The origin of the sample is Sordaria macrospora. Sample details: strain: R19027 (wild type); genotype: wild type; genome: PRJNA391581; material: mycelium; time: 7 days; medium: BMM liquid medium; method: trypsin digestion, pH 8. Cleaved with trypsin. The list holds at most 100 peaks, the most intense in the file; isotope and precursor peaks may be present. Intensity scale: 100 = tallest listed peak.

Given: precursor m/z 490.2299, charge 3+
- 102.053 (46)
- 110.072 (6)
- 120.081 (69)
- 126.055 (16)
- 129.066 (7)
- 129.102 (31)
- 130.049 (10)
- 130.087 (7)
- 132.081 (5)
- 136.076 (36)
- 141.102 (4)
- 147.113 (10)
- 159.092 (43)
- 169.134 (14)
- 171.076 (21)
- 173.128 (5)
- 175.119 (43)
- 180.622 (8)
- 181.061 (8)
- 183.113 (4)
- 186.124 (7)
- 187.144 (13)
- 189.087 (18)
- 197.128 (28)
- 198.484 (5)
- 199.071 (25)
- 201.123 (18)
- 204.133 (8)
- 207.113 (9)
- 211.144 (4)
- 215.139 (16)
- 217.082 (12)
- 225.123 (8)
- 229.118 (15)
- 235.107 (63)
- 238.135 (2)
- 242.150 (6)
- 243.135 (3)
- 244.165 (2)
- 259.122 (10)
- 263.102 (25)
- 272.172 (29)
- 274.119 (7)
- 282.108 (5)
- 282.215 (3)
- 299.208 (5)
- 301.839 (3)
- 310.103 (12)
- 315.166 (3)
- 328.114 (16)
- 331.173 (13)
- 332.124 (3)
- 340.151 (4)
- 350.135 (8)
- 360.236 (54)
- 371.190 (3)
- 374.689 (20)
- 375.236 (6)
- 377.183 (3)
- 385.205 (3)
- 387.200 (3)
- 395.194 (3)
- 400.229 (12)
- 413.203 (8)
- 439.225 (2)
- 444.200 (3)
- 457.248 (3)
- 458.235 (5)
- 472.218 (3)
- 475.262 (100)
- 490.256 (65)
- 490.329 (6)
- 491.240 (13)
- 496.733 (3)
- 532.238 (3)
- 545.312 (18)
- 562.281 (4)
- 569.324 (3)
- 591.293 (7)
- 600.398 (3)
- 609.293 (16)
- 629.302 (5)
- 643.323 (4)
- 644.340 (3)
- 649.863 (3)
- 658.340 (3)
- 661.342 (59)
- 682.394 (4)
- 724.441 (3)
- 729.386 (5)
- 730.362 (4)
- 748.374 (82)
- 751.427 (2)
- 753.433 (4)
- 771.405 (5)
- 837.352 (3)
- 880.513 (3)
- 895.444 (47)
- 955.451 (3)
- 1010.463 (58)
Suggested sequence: ESEIDFSWN[Deamidated]GKR
Conf.: 99%
Competing matches: n/a
Chemical formula: C64H93N17O23
Monoisotopic mass: 1467.6630 Da
Intensity explained: 62%
Cleavages seen: 9 of 11
Protein match: alpha-glucosidase (SMACR_08660, A0A8S8ZKC9)
Location: 816-827
Protein's organism: Sordaria macrospora
Matched peaks:
102.053  a1
120.081  imm F
159.092  imm W
175.119  y1
180.622  y3++
186.124  GK internal
189.087  a2
199.071  b2-H2O
201.123  ID-CO internal
207.113  FS-CO internal
215.139  EI-CO internal
217.082  b2
225.123  EI-H2O internal
229.118  ID internal
235.107  FS internal
238.135  y4++
243.135  EI internal
263.102  DF internal
274.119  SW internal
328.114  b3-H2O
331.173  y5++
332.124  DFS-H2O internal
350.135  DFS internal
360.236  y3
374.689  y6++
458.235  y4-NH3
475.262  y4
496.733  y8-H2O++
562.281  y9++
661.342  y5
730.362  y6-H2O
748.374  y6
895.444  y7
1010.463  y8